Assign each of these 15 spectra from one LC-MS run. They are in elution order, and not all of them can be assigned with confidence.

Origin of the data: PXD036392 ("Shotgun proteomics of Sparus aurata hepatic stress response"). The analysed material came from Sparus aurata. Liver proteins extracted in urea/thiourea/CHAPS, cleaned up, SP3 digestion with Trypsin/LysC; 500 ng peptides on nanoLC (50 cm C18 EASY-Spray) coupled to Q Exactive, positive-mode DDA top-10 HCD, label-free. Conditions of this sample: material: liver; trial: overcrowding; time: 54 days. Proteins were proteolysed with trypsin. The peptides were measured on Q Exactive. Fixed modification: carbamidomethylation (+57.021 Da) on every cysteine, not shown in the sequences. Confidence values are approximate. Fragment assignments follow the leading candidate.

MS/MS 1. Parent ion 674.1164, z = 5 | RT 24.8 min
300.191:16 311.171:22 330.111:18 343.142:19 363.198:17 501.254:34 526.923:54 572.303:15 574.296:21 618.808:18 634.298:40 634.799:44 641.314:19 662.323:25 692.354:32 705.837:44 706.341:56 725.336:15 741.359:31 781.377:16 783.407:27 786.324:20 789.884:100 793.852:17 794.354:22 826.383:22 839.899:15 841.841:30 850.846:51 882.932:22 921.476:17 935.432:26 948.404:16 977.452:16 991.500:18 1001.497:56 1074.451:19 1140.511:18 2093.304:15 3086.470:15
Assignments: {"b3-H2O": 311.171, "y15^3": 526.923, "y11^2": 618.808, "y12^2": 662.323, "y13^2": 705.837, "y13^2 isotope": 706.341, "y14^2": 741.359, "y15-NH3^2": 781.377, "y6": 783.407, "y15^2": 789.884, "b16-H2O^2": 793.852, "b16-NH3^2": 794.354, "y8": 991.500}
Putative IDs:
#1 LNTAGAESTSDRQDASPSPASSSSAAHQTEHLR	toss-up

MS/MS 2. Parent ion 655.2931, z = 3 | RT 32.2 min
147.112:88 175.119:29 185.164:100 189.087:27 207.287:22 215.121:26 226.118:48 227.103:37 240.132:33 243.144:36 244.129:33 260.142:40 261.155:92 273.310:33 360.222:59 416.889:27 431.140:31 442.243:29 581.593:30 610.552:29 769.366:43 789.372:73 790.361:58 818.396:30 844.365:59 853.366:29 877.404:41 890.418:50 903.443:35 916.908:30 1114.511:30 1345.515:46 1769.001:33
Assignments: {"y1": 147.112, "y2-H2O": 243.144, "y2-NH3": 244.129, "b2": 260.142, "y2": 261.155, "y3": 360.222, "internal DEAD": 431.140, "y7": 790.361, "y14-NH3^2": 844.365, "y8": 903.443, "y15^2": 916.908}
Putative IDs:
#1 MKEEQYDHLDEADVNK	very likely
Elemental formula: C82H126N22O32S | Error: -2.8 ppm | Taxon: Sparus aurata | Order taken from the database: E3-H8, D10-D13

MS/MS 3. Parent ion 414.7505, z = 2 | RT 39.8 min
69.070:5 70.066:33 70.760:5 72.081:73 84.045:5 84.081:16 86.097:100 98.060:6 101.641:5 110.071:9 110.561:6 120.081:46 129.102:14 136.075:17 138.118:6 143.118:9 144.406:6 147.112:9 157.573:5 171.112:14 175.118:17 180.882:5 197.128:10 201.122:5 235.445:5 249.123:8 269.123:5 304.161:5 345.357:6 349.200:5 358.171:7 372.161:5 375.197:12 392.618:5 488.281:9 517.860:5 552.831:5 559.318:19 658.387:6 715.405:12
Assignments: {"imm(V)": 72.081, "imm(E-H2O)": 84.045, "imm(L/I)": 86.097, "a2": 143.118, "b2": 171.112, "y1": 175.118, "y2": 304.161, "y7-H2O^2": 349.200, "y3-NH3": 358.171, "y3": 375.197, "y4": 488.281, "y5": 559.318, "y6": 658.387, "y7": 715.405}
Putative IDs:
#1 IGVAIAER	near certain
Elemental formula: C36H65N11O11 | Error: -0.1 ppm | Taxon: Sparus aurata | Order taken from the database: none

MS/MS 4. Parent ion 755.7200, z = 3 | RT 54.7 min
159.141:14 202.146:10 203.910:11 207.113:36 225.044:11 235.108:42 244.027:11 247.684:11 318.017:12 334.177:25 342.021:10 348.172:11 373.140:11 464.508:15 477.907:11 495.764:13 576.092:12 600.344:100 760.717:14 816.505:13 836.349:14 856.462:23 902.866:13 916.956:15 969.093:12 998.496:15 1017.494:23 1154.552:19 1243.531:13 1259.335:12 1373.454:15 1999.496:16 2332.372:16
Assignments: {"a2": 207.113, "b2": 235.108, "b3": 334.177, "y5": 600.344, "y16^2": 916.956, "b9": 998.496, "y9": 1017.494, "y10": 1154.552}
Putative IDs:
#1 SFVVSHLNNIHSSQDPQISR	very likely
Elemental formula: C97H153N31O32 | Error: +3.7 ppm | Taxon: Sparus aurata | Order taken from the database: S1-F2, S5-N9, S12-D15, P16-R20

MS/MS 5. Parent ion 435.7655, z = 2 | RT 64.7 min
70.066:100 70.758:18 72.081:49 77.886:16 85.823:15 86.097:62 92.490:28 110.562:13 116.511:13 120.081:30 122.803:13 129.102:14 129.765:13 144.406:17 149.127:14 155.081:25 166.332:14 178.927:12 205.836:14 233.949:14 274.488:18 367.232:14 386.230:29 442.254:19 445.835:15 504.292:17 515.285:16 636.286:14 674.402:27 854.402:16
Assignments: {"imm(P)": 70.066, "imm(V)": 72.081, "imm(L/I)": 86.097, "internal PG": 155.081, "b4": 367.232, "y7^2": 386.230, "y4": 504.292, "y6": 674.402}
Putative IDs:
#1 VPGLVVMR	very likely
Elemental formula: C39H71N11O9S | Error: +0.9 ppm | Taxon: Sparus aurata | Order taken from the database: G3-L4, V5-R8

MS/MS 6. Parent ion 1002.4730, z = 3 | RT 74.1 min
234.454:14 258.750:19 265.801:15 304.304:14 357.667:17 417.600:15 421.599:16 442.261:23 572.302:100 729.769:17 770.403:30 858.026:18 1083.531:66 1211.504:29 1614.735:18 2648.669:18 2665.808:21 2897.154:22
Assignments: {"y6": 572.302, "y8": 770.403, "y11": 1083.531, "b11": 1211.504}
Putative IDs:
#1 LEGDDVNPENQVIQQNEPSEPTPPGSSK	toss-up

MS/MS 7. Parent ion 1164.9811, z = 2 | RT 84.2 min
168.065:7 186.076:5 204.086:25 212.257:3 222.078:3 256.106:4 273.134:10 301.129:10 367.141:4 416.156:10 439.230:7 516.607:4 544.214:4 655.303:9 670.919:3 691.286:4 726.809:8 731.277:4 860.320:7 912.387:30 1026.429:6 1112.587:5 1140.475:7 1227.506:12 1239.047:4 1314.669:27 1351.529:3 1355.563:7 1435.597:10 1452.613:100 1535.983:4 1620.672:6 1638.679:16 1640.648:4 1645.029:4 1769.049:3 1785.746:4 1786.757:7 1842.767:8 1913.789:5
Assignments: {"a2": 273.134, "b2": 301.129, "b3": 416.156, "y3": 439.230, "b5": 544.214, "y5": 655.303, "b6": 691.286, "y13^2": 726.809, "b7-NH3": 731.277, "b8-NH3": 860.320, "y7": 912.387, "y8": 1026.429, "y9": 1140.475, "y10": 1227.506, "y12": 1355.563, "y13-NH3": 1435.597, "y13": 1452.613, "y15-H2O": 1620.672, "y15": 1638.679, "y16": 1785.746, "y16 isotope": 1786.757, "y17": 1842.767, "y18": 1913.789}
Putative IDs:
#1 NWDAGFGEPGASNNPCSETYR	near certain
Elemental formula: C98H137N29O36S | Error: -1.1 ppm | Taxon: Sparus aurata | Order taken from the database: N1-W2, G7-E8, G10-A11, P15-C16, S17-E18, T19-R21

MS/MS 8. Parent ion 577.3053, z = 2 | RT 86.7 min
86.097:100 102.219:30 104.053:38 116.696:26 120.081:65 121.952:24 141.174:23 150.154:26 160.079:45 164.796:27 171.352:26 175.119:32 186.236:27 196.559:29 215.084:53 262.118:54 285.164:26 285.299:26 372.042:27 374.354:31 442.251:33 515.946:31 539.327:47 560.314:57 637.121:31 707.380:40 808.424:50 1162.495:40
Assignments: {"imm(L/I)": 86.097, "imm(M)": 104.053, "imm(F)": 120.081, "y1": 175.119, "b2-H2O": 215.084, "y5": 560.314, "y6": 707.380, "y7": 808.424}
Putative IDs:
#1 MTLTFSAINR	very likely
Elemental formula: C50H84N14O15S | Error: -0.1 ppm | Taxon: Sparus aurata | Order taken from the database: M1-L3, S6-N9

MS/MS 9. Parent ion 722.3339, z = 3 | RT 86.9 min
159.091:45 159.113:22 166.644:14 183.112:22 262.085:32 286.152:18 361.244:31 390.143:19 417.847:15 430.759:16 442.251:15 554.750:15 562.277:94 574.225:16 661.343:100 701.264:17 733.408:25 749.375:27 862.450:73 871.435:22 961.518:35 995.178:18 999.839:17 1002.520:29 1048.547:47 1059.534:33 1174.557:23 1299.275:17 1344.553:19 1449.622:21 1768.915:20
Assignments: {"imm(W)": 159.091, "b2": 262.085, "y2-NH3": 286.152, "b3": 390.143, "y4": 562.277, "b5-H2O": 574.225, "y5": 661.343, "y7-NH3": 871.435, "y8": 1002.520, "y9": 1059.534, "y10": 1174.557}
Putative IDs:
#1 TCQTTVNWDGNNLVCVQR	very likely
Elemental formula: C88H141N29O31S2 | Error: +0.4 ppm | Taxon: Sparus aurata | Order taken from the database: T1-C2, T4-W8, N11-L13, C15-R18
Probably co-isolated: VGGM(ox)TKPTTLISVEGDTVTLK/3 at m/z 721.72, with y3 361.244, y7 733.408, y8 862.450, y9 961.518, y10 1048.547

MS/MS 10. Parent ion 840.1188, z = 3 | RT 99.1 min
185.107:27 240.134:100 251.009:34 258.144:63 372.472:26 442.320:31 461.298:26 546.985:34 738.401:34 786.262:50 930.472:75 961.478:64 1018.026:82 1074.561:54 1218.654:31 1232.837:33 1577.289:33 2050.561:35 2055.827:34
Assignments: {"b3-H2O": 240.134, "b3": 258.144, "b14^2": 738.401, "y9": 930.472, "y18^2": 961.478, "y19^2": 1018.026, "y20^2": 1074.561}
Putative IDs:
#1 GTVIIIANHGDRIDIPAGAMLENK	very likely
Elemental formula: C109H184N32O34S | Error: -1.1 ppm | Taxon: Sparus aurata | Order taken from the database: G1-V3, A7-D14, P16-K24

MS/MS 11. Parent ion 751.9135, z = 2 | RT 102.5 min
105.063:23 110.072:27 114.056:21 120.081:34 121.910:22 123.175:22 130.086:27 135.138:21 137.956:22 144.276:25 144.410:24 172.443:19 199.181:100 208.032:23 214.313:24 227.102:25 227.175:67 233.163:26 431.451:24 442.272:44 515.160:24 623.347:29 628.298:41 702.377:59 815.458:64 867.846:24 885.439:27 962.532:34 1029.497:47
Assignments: {"imm(F)": 120.081, "y1-NH3": 130.086, "a2": 199.181, "b2": 227.175, "y4-NH3": 442.272, "y6": 702.377, "y7": 815.458, "y8": 962.532}
Putative IDs:
#1 LLEANFINEAQLK	very likely
Elemental formula: C68H111N17O21 | Error: -1.1 ppm | Order taken from the database: E3-N5, N8-K13

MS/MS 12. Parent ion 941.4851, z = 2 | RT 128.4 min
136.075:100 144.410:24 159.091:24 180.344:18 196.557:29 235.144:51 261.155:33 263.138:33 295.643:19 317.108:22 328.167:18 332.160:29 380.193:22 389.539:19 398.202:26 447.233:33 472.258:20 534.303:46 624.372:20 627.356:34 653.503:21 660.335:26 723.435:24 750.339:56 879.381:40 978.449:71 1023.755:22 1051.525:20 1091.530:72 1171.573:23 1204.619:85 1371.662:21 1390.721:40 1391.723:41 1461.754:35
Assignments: {"imm(Y)": 136.075, "imm(W)": 159.091, "a2": 235.144, "y2": 261.155, "b2": 263.138, "b3-H2O": 332.160, "y3": 447.233, "b7-H2O": 660.335, "y6": 750.339, "y7": 879.381, "y8": 978.449, "y9": 1091.530, "y10": 1204.619, "y12": 1390.721, "y12 isotope": 1391.723, "y13": 1461.754}
Putative IDs:
#1 VYSAASVLLVESSEWNK	near certain
Elemental formula: C85H132N20O28 | Error: +1.9 ppm | Taxon: Sparus aurata | Order taken from the database: V1-Y2, S3-A4, S6-V7, S12-E14, N16-K17

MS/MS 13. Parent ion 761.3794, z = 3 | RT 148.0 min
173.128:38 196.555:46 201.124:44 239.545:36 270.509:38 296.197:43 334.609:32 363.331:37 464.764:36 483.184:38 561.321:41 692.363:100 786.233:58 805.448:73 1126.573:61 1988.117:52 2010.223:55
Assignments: {"y2-NH3": 201.124, "b5-H2O": 483.184, "y5": 561.321, "y6": 692.363, "y7": 805.448, "y10": 1126.573}
Putative IDs:
#1 EDGAQQISLDVGTYLMTELAK	toss-up

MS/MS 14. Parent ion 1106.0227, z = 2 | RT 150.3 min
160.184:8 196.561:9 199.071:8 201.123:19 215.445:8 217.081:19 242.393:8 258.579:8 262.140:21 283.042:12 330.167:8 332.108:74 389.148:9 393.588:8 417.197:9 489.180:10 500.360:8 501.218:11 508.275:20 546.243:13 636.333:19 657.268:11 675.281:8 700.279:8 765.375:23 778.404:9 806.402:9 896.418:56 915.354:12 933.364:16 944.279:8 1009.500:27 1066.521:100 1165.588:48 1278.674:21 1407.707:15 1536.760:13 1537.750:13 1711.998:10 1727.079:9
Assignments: {"b3": 330.167, "b9-H2O": 915.354, "b9": 933.364, "y9": 1165.588, "y10": 1278.674}
Putative IDs:
#1 TEVDSENGTIRDEFAVLCR	toss-up
#2 WVAMEGEEPRLPGLDMDHK as its M+1 isotope	long shot

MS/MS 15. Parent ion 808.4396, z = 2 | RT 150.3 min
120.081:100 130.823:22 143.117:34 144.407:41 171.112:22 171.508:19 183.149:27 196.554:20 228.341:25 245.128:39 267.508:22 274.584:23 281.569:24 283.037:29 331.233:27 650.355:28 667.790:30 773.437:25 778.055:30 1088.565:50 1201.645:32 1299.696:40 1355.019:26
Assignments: {"imm(F)": 120.081, "a2": 143.117, "b2": 171.112, "y3": 331.233, "y7": 773.437, "y9": 1088.565, "y10": 1201.645}
Putative IDs:
#1 AVFPLWEELAEALK	very likely
Elemental formula: C78H118N16O21 | Error: -0.7 ppm | Taxon: Sparus aurata | Order taken from the database: A1-V2, F3-P4, W6-E7, E8-E11, A12-K14